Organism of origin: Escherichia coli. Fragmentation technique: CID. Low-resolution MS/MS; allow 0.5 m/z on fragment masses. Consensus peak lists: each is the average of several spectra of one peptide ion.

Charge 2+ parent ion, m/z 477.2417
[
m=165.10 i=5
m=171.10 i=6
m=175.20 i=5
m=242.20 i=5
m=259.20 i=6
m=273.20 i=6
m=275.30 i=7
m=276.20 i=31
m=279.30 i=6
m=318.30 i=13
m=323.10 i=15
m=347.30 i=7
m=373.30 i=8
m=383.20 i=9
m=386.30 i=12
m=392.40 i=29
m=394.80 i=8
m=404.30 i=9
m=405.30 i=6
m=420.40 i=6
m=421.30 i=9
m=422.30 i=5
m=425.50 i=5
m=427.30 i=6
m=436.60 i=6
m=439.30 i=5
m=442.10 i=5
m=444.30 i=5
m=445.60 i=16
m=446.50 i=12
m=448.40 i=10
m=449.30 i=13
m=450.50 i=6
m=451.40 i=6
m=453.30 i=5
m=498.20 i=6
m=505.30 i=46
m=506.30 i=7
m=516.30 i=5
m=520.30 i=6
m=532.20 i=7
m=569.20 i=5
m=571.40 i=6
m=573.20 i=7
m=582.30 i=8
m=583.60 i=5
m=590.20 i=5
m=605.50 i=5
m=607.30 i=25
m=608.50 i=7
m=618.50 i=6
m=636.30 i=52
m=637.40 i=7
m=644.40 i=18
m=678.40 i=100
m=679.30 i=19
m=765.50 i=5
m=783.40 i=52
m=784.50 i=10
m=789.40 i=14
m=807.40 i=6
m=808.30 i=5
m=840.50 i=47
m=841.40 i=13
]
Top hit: LGFMTEQK
Conf.: secure, 99%
Chemical formula: C42H68N10O13S | Monoisotopic mass: 952.4688 Da | Bonds covered: 7 of 7 | Source protein: Protein nucleotidyltransferase SelO (selO, P77649) | Protein positions: 333-340 | Order not fixed by the main ion series: none
Assignments: 275.30 y(2); 404.30 y(3); 505.30 y(4); 636.30 y(5); 783.40 y(6); 392.40 y(6)^2; 840.50 y(7); 171.10 b(2); 318.30 b(3); 449.30 b(4); 807.40 b(7); 386.30 y(3)-H2O; 765.50 y(6)-H2O; 383.20 y(6)-H2O^2; 789.40 b(7)-H2O; 506.30 y(4)+i; 637.40 y(5)+i; 784.50 y(6)+i; 841.40 y(7)+i